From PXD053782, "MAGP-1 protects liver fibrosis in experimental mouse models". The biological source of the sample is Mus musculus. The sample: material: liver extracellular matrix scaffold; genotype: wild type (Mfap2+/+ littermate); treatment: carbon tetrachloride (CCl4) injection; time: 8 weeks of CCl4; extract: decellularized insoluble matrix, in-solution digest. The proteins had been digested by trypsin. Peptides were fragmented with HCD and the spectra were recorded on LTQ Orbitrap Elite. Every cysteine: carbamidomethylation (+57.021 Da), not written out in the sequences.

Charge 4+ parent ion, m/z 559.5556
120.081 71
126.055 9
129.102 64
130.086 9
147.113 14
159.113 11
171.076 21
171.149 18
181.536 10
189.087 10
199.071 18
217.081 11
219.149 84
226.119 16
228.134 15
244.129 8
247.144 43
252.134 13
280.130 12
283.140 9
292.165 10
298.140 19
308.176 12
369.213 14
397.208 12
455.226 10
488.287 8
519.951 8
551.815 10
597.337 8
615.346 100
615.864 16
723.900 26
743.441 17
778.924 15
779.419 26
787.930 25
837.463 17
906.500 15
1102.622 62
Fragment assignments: 147.11: y1 | 615.35: y6 | 308.18: y6^2 | 743.44: y7 | 906.50: y8 | 1102.62: y10 | 551.82: y10^2 | 615.86: y11^2 | 723.90: y13^2 | 787.93: y14^2 | 837.46: y15^2 | 217.08: b2 | 129.10: y1-H2O | 130.09: y1-NH3 | 597.34: y6-H2O | 778.92: y14-H2O^2 | 779.42: y14-NH3^2 | 199.07: b2-H2O | 298.14: b3-H2O | 397.21: b4-H2O | 189.09: a2 | 219.15: int(VF-CO) | 228.13: int(VQ) | 244.13: int(DK) | 247.14: int(VF) | 283.14: int(PGQ) | 292.17: int(YK) | 488.29: int(KPVY) | 120.08: imm. F
Sequences that fit:
- ESVVFVQTDKPVYKPGQSVK, probability 0.99
PTMs: none
Formula: C102H163N25O31
Error: -0.6 ppm
Intensity explained: 84%
Bond coverage: 10 of 19
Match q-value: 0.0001
Precursor neutral mass: 2234.193 Da